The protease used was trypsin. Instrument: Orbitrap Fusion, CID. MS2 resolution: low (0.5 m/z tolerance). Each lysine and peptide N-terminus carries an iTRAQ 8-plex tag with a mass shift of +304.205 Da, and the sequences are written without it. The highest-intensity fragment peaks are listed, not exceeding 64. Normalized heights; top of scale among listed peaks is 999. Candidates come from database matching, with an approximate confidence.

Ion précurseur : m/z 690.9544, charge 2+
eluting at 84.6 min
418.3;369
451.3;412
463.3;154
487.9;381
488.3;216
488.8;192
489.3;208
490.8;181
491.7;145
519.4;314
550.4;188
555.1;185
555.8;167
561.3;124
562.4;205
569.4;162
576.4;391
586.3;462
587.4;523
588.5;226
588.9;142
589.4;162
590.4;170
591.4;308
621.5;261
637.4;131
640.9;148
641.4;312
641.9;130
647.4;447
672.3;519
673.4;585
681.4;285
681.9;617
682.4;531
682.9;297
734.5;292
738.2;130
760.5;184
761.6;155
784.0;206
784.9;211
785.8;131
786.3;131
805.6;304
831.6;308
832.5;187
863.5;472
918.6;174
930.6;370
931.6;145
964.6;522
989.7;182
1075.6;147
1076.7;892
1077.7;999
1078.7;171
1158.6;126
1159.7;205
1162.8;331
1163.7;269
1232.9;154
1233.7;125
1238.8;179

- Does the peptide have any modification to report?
  No modification to report.

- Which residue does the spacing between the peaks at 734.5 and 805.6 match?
  Delta = 71.1; match: alanine (A) (residue mass 71.0).

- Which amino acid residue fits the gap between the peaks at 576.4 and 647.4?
  The gap comes to 71.0. The residue that fits is alanine (A), residue mass 71.0.

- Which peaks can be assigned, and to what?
  451.3 [y1] | 550.4 [y2] | 621.5 [y3] | 734.5 [y4] | 805.6 [y5] | 918.6 [y6] | 989.7 [y7] | 463.3 [b2] | 576.4 [b3] | 647.4 [b4] | 760.5 [b5] | 831.6 [b6] | 930.6 [b7] | 681.9 [precursor-H2O(2+)] | 832.5 [b6 isotope] | 931.6 [b7 isotope]

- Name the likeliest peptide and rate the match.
  SALALAVK [firm]

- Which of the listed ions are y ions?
  y1, y2, y3, y4, y5, y6 and y7.

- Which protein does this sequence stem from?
  Proteasome subunit alpha type-4 (Psma4, P21670), residues 188 to 195.

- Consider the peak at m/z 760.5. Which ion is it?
  The peak at m/z 760.5 is the ion b5, which here means the first 5 residues (SALAL), charge 1+.